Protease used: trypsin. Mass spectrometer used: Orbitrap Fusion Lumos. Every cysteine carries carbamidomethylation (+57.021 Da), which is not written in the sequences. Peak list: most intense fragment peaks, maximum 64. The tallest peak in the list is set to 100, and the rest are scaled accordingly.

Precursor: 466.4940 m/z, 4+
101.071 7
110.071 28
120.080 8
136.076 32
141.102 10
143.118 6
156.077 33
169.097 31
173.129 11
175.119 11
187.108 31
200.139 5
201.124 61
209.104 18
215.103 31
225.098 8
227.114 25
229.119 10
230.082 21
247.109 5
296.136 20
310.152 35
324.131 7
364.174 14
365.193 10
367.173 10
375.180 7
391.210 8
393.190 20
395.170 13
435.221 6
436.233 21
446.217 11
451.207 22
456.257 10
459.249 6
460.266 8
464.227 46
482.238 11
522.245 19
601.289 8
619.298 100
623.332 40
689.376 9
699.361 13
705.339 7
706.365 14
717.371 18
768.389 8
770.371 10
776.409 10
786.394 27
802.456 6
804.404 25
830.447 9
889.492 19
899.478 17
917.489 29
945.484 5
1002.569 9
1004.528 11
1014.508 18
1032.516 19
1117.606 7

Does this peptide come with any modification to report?
No.

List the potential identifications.
VDLSFRPTQSLPASHAH, probability 0.99

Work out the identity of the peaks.
y6 619.30, internal PASHA 464.23, y6++ 310.15, y1 156.08, b2 215.10, a2 187.11, H immonium 110.07, y2 227.11, y4 451.21, internal ASH 296.14, internal PASH 393.19, y5 522.25, y2-H2O 209.10, b8-NH3 899.48, y3 364.17, internal ASHA 367.17, F immonium 120.08, y6-H2O 601.29, y14++ 768.39, internal SFR 391.21, Q immonium 101.07

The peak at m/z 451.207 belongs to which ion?
The peak at m/z 451.207 is the ion y4, which here means the last 4 residues (SHAH), charge 1+.